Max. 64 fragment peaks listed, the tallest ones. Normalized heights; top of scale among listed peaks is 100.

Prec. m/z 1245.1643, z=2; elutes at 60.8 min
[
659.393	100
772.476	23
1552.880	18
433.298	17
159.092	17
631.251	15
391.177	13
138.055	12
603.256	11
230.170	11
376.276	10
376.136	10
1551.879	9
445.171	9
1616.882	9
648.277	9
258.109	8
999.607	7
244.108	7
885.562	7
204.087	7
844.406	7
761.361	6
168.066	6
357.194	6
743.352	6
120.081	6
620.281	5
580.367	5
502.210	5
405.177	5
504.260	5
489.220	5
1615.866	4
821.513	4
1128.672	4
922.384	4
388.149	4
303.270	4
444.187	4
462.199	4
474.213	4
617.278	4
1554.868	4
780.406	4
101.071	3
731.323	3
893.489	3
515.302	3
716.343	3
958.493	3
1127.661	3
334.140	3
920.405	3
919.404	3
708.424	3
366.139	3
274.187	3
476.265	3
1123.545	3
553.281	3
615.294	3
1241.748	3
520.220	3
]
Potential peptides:
* QEFGWIIPMM[+15.9949]LQNLLPEGK[+229.1629], favoured, 75%
* QEFGWIIPM[+15.9949]MLQNLLPEGK[+229.1629], outside chance, 25%
Taxon: Mus musculus | Observed mass: 2488.314 Da
Fragment ions for the leading candidate: a1 = 101.071; immonium F = 120.081; immonium W = 159.092; tag ion = 230.170; int. GW = 244.108; b2 = 258.109; int. EFG = 334.140; int. GWI = 357.194; int. PMM[+15.9949] = 376.136; y1 = 376.276; b3-NH3 = 388.149; int. FGW = 391.177; b3 = 405.177; y2 = 433.298; b4-H2O = 444.187; b4-NH3 = 445.171; b4 = 462.199; int. IPMM[+15.9949] = 489.220; int. FGWI = 504.260; int. EFGW = 520.220; int. PMM[+15.9949]LQ = 617.278; a5 = 620.281; b5-NH3 = 631.251; b5 = 648.277; y4 = 659.393; int. PMM[+15.9949]LQN = 731.323; b6-H2O = 743.352; b6 = 761.361; y5 = 772.476; y6 = 885.562; y7 = 999.607; y8 = 1127.661; y8 isotope = 1128.672; y12-CH4SO = 1551.879; y12 = 1615.866

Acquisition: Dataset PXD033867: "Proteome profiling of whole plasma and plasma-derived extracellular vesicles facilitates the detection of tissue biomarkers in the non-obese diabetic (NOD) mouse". Species: Mus musculus. Protease used: trypsin. Acquired on Q Exactive HF with HCD.